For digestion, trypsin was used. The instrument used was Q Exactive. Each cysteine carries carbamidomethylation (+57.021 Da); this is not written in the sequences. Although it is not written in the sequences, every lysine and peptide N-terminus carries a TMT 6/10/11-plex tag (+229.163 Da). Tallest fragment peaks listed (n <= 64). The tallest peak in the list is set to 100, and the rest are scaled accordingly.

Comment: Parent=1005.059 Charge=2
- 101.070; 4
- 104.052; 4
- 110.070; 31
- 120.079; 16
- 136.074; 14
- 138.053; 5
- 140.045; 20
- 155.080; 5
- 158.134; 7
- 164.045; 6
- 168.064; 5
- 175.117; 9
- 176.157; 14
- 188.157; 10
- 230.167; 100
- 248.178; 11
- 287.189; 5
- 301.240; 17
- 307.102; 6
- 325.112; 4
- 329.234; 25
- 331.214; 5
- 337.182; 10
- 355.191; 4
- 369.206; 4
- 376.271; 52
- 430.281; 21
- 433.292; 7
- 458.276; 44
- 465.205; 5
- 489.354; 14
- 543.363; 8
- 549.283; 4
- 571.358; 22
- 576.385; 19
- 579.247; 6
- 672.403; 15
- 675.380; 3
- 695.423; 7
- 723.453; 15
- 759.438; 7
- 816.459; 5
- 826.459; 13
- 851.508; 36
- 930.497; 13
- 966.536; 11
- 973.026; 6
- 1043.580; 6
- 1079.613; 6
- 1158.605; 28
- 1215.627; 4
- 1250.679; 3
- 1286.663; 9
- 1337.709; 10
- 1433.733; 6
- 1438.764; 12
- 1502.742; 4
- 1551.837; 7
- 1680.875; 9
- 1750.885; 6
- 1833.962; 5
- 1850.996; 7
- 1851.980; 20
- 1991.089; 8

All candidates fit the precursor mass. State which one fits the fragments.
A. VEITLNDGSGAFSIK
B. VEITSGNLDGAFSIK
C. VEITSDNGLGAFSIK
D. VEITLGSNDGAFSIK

Best fit: B

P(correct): 0.90
Peak labels: Imm-F at 120.079, whole tag at 230.167, a1 at 301.240, b1 at 329.234, y1 at 376.271, a2 at 430.281, b2 at 458.276, y2 at 489.354, a3 at 543.363, b3 at 571.358, y3 at 576.385, b4 at 672.403, y4 at 723.453, b5 at 759.438, b6 at 816.459, y6 at 851.508, b7 at 930.497, y7 at 966.536, b8 at 1043.580, y8 at 1079.613, b9 at 1158.605, b10 at 1215.627, y10 at 1250.679, b11 at 1286.663, y11 at 1337.709, b12 at 1433.733, y12 at 1438.764, b13-H2O at 1502.742, y13 at 1551.837, y14 at 1680.875